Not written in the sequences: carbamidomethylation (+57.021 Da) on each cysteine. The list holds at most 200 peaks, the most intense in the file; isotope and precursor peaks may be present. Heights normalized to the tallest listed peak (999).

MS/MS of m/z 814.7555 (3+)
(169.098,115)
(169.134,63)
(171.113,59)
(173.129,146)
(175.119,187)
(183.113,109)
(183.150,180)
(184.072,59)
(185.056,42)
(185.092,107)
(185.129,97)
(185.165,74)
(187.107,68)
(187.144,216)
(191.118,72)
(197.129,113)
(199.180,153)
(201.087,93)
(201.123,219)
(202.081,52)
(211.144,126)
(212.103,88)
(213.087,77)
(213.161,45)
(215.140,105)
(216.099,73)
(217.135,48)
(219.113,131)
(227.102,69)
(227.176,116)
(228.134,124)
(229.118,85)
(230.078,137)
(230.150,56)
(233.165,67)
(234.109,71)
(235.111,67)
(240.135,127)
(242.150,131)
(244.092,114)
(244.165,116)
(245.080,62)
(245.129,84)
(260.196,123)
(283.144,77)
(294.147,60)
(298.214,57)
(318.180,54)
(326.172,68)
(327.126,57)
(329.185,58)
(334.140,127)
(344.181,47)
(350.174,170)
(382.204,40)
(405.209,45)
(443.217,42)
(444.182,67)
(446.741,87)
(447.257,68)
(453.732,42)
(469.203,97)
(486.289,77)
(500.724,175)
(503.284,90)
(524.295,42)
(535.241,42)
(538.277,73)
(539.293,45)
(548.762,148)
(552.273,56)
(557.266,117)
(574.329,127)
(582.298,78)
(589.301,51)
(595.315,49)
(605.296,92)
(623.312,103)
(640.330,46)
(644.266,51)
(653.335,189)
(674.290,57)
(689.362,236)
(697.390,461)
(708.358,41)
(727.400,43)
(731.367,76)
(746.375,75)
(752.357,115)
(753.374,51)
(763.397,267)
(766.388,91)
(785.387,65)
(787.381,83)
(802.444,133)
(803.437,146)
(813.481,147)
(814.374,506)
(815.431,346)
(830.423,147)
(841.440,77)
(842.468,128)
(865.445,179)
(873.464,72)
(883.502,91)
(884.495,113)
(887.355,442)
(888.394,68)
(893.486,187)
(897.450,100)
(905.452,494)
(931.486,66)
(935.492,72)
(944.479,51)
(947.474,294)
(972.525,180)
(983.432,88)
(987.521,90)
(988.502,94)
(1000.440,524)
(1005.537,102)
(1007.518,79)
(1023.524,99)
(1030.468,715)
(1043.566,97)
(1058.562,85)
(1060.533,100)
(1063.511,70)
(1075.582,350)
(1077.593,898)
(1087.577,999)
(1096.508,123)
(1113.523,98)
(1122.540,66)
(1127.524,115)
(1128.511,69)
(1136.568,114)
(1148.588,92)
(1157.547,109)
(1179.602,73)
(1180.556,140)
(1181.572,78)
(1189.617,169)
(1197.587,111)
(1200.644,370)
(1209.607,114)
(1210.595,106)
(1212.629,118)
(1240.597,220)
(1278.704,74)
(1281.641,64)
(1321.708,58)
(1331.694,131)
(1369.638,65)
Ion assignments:
260.196: y2 +IK
486.289: y4 +PE
697.390: y6 +PN
447.257: y8++ +PV
1077.593: y10 +PS
539.293: y10++
1321.708: y12 +LM
987.521: y18++
1058.562: y20++ +AA
230.078: b2 +ND
327.126: b3 +P
469.203: b5 +AA
582.298: b6 +L
1148.588: b22++
552.273: b11-H2O++
766.388: b15-H2O++
202.081: a2
Top candidate: NDPAALMASLHLMPSPVPNPEIK
Conf.: probable, 90%
Mods: none
Theoretical neutral mass: 2441.2447 Da
Intensity explained: 13%
Protein match: Retinal dehydrogenase 2 (aldh1a2, Q90XS8)
Residues: 14-36
Species: Danio rerio
Observed mass: 2441.245 Da
Residues whose order the peaks leave open: N1-D2, M7-H11, L12-M13, P14-S15, P16-V17, P18-N19, P20-E21

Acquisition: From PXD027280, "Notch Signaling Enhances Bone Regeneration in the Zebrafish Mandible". Sample origin: Danio rerio. The protein sample was treated with trypsin for digestion. The mass spectrometer was Q Exactive HF. These are deconvoluted peaks, so an ion of higher charge, the precursor included, can appear at its 1+ m/z.